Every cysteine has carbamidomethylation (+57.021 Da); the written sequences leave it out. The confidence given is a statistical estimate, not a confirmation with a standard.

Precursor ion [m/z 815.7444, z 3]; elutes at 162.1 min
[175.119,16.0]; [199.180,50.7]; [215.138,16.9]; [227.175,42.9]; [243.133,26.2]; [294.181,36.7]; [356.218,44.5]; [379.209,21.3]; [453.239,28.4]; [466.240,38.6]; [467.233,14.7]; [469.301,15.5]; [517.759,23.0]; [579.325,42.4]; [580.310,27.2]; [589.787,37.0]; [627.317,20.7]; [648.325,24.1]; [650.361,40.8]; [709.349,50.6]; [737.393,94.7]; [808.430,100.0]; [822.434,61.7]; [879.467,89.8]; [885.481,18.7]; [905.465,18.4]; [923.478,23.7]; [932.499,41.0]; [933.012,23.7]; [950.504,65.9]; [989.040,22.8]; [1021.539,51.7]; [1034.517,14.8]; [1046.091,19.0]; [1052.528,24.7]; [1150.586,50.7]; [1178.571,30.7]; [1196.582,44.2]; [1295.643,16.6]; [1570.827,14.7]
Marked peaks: 175.12 -> y1, 379.21 -> y3, 466.24 -> y4, 579.33 -> y5, 650.36 -> y6, 737.39 -> y7, 808.43 -> y8, 879.47 -> y9, 950.50 -> y10, 1021.54 -> y11, 1150.59 -> y12, 580.31 -> b5, 709.35 -> b6, 822.43 -> b7, 923.48 -> b8, 1052.53 -> b9, 1196.58 -> b11, 1295.64 -> b12, 648.33 -> b12++, 932.50 -> y10-H2O, 905.47 -> b8-H2O, 453.24 -> b8-H2O++, 1034.52 -> b9-H2O, 517.76 -> b9-H2O++, 1178.57 -> b11-H2O, 589.79 -> b11-H2O++, 215.14 -> internal-LT, 243.13 -> internal-LE, 356.22 -> internal-LEL
Proposed sequence: HETVLELTESGVEAAAASAISFGR
How sure: secure
Could also be: none found
PTMs: none
Elemental formula: C105H169N29O38
Theoretical neutral mass: 2444.2183 Da
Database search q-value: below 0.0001
From protein: Plasma protease C1 inhibitor (Serping1, P97290)
Species: Mus musculus

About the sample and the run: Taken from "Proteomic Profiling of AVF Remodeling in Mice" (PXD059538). The sample was taken from Mus musculus. Sample conditions: material: inferior vena cava tissue; time: postoperative day 7. Protease: trypsin. Instrument of acquisition: Q Exactive HF.